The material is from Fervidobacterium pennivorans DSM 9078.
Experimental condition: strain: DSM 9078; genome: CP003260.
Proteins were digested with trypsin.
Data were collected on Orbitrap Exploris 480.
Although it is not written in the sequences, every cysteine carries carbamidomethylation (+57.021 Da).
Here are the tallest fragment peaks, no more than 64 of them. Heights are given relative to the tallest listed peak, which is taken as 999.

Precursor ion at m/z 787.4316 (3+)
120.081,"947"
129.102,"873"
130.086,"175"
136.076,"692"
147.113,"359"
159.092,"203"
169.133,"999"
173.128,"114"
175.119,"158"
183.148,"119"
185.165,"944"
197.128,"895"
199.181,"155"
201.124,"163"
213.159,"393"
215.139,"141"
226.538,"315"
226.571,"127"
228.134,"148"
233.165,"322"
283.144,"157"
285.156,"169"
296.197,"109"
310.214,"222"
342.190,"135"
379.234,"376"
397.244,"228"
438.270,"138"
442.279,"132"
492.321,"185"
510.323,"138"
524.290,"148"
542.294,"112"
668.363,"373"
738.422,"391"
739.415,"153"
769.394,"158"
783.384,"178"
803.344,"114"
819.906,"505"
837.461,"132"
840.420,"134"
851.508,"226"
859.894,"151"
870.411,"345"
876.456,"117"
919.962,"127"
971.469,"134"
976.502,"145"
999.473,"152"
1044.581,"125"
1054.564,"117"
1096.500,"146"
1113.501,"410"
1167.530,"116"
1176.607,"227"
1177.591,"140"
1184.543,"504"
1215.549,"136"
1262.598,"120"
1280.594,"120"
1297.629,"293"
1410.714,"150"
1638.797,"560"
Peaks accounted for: {"y1": 147.113, "y3": 438.270, "y5": 668.363, "y6": 783.384, "y7": 870.411, "y8": 999.473, "y9": 1113.501, "y10": 1184.543, "y11": 1297.629, "y12": 1410.714, "y14": 1638.797, "y14++": 819.906, "y15++": 876.456, "y16++": 919.962, "y17++": 976.502, "b2": 213.159, "b3": 310.214, "y1-H2O": 129.102, "y1-NH3": 130.086, "y9-NH3": 1096.500, "y10-NH3": 1167.530, "y11-NH3": 1280.594, "a2": 185.165, "int(VP-CO)": 169.133, "int(IS-CO)": 173.128, "int(VP)": 197.128, "int(IS)": 201.124, "int(VPV)": 296.197, "int(PVIS)": 397.244, "immonium Y": 136.076}
Best hit: IVPVISLPMLLANESN(deam)TEYKK
P(correct): 0.99
Competing matches: -
Modified residues: deamidation on N16
Molecular formula: C107H178N24O33S
Calculated monoisotopic mass: 2359.2709 Da
Mass error: +0.9 ppm
Bonds covered: 16 of 20
Protein match: Chemotaxis signal transduction protein (Ferpe_0478, H9UAS4)
Observed mass: 2359.273 Da
Residues the ladder does not order: I1-V2, P8-M9, T17-E18, Y19-K20